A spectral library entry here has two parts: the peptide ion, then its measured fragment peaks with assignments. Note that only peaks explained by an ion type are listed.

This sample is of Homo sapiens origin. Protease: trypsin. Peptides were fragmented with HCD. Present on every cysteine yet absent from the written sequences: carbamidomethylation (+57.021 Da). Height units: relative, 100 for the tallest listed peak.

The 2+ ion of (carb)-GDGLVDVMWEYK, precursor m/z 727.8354
129.102|11.5[y1-H2O] 130.086|8.6[y1-NH3] 136.076|8.8[Y immonium]
143.118|5.4[GL-CO internal] 147.112|16.2[y1] 159.091|18.3[W immonium]
171.113|5.0[GL internal] 173.056|11.1[DG internal] 185.165|16.3[LV-CO internal]
213.160|10.7[LV internal] 215.103|6.8[VD internal] 216.061|35.6[b2]
273.083|100.0[b3] 286.139|4.1[DGL internal] 310.176|19.8[y2]
314.172|8.8[VDV internal] 316.129|10.0[WE internal] 318.127|8.7[MW internal]
328.187|5.1[LVD internal] 346.144|9.4[DVM internal] 358.173|8.5[a4]
386.166|34.9[b4] 421.208|11.6[y3-H2O] 439.218|12.7[y3]
447.169|5.3[MWE internal] 485.236|5.6[b5] 532.223|3.3[DVMW internal]
600.262|2.8[b6] 625.295|20.3[y4] 756.338|12.7[y5]
855.404|7.0[y6] 970.434|19.2[y7] 1069.499|22.7[y8]
Estimated probability: 99%

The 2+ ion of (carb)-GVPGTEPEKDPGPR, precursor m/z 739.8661
155.082|3.5[PG internal] 158.092|1.5[y1-NH3] 175.119|6.0[y1]
200.102|1.7[b2] 213.088|2.1[DP internal] 227.102|1.3[EP internal]
231.097|4.4[TE internal] 238.118|3.0[PGT-H2O internal] 240.134|2.2[EK-H2O internal]
256.129|6.9[PGT internal] 258.145|9.5[EK internal] 355.198|2.7[PEK internal]
367.161|8.2[DPGP internal] 385.172|12.6[PGTE internal] 409.220|3.6[y4-NH3]
426.246|100.0[y4] 448.236|3.0[y8++] 470.225|7.6[PEKD internal]
482.225|2.5[PGTEP internal] 541.272|1.9[y5] 563.282|1.2[y10++]
591.794|1.6[y11++] 611.269|1.4[PGTEPE internal] 631.314|1.8[y12-H2O++]
640.317|16.1[y12++] 669.370|2.6[y6] 798.415|1.1[y7]
895.464|21.7[y8] 1024.506|4.1[y9] 1053.486|4.0[b10]
1125.546|1.9[y10] 1182.575|5.0[y11] 1279.628|10.1[y12]
Estimated probability: 99%

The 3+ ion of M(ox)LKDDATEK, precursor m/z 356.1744
129.103|46.9[y1-H2O] 130.087|34.9[y1-NH3] 147.113|57.3[y1]
155.081|2.6[AT-H2O internal] 173.092|1.8[AT internal] 189.105|3.9[y3++]
195.113|1.7[b3++] 197.129|2.2[b2-CH4SO] 203.103|5.3[TE-CO internal]
231.062|6.0[DD internal] 231.098|6.3[TE internal] 233.131|13.8[a2]
258.145|36.0[y2-H2O] 261.127|4.7[b2] 276.156|19.4[y2]
334.843|23.1[precursor-CH4SO+++] 335.177|26.3[precursor-CH4SO+++ iso1] 350.502|1.7[precursor-NH3+++]
359.155|2.5[KDD internal] 359.195|2.5[y3-H2O] 377.204|100.0[y3]
395.189|2.7[y7-NH3++] 403.698|2.2[y7++] 430.234|17.1[y4-H2O]
440.253|8.3[b4-CH4SO] 448.241|38.1[y4] 460.244|1.9[y8++]
504.251|2.0[b4] 545.262|2.5[y5-H2O] 563.270|11.9[y5]
601.268|1.7[b5-H2O] 602.256|1.6[b5-NH3] 619.278|19.1[b5]
626.316|2.6[b6-CH4SO] 660.282|4.2[y6-H2O] 678.298|15.6[y6]
690.315|2.8[b6]
Estimated probability: 99%